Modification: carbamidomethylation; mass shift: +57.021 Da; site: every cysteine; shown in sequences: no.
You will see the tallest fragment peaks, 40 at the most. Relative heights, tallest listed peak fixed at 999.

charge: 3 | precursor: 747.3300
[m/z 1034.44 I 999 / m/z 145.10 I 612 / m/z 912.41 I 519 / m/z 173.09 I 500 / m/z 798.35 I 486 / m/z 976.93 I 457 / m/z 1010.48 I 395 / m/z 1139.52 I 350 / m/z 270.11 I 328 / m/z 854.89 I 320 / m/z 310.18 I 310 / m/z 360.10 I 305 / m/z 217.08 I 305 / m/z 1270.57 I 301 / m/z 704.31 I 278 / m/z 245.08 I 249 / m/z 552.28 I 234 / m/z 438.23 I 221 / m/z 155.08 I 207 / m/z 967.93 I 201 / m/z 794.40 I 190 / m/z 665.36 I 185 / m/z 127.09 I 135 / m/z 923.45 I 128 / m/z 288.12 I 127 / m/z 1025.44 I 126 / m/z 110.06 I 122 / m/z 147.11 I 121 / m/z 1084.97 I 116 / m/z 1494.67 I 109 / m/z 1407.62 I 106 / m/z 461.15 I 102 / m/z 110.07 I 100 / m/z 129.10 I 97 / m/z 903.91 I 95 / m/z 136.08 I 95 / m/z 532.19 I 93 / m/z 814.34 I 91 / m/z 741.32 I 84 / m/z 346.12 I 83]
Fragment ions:
- 1034.44: y18++
- 145.10: a2
- 912.41: y16++
- 173.09: b2
- 798.35: y14++
- 976.93: y17++
- 1010.48: y9
- 1139.52: y10
- 270.11: b3-H2O
- 854.89: y15++
- 310.18: y2
- 360.10: internal DED
- 217.08: internal TD
- 1270.57: y11
- 704.31: y12++
- 245.08: internal DE
- 552.28: y5
- 438.23: y4
- 155.08: b2-H2O
- 967.93: y17-H2O++
- 794.40: y7
- 665.36: y6
- 923.45: y8
- 288.12: b3
- 1025.44: y18-H2O++
- 147.11: y1
- 1084.97: y19++
- 1407.62: y12
- 461.15: internal TDED
- 110.07: imm H
- 129.10: y1-H2O
- 136.08: imm Y
- 532.19: b5
- 741.32: precursor-H2O+++
- 346.12: internal TDE
Suggested sequence: ATDEDITSHMESEELNGAYK
Estimated confidence: very high
Calculated monoisotopic mass: 2238.9587 Da | Error: +4.2 ppm | Matched intensity: 94% | Backbone bonds with an ion: 17 of 19 | Taxon: Homo sapiens | Observed mass: 2238.968 Da | Order taken from the database: T7-S8, G17-A18

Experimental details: Material from Homo sapiens was analysed. Fragmented using HCD.